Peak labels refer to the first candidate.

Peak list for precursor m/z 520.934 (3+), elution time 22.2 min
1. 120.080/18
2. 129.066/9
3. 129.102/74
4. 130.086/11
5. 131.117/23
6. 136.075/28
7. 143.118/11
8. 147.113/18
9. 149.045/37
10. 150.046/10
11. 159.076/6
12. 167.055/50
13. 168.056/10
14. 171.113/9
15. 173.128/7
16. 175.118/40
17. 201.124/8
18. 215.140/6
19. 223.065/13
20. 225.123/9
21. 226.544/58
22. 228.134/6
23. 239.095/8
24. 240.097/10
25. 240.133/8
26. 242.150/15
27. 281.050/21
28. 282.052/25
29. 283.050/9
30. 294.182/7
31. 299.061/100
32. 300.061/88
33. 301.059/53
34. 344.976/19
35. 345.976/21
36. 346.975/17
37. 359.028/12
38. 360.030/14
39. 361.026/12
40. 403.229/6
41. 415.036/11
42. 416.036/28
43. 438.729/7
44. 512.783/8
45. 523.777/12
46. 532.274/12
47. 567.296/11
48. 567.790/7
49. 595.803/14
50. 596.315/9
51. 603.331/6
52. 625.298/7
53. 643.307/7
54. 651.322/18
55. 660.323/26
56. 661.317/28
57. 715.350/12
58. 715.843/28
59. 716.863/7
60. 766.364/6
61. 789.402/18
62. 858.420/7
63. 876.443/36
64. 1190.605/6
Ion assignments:
mz,ion
175.118,y1
403.229,y3
532.274,y4
661.317,y5
789.402,y6
876.443,y7
438.729,y7^2+
523.777,y9^2+
567.296,y10^2+
1190.605,y11
595.803,y11^2+
660.323,y12^2+
242.150,b2
643.307,y5-H2O
858.420,y7-H2O
651.322,y12-H2O^2+
715.350,y13-H2O^2+
715.843,y13-NH3^2+
225.123,b2-NH3
Putative peptide: IQEGSGLSKEEIDR
P(correct): 99%
Theoretical neutral mass: 1559.7791 Da; Explained intensity: 25%; Measured neutral mass: 1559.780 Da

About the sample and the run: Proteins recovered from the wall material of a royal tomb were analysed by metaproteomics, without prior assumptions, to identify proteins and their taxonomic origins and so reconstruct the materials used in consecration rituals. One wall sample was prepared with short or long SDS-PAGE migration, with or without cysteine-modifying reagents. Conditions of this sample: material: tomb wall material. The proteins were cleaved with trypsin. Instrument = Orbitrap Exploris 480.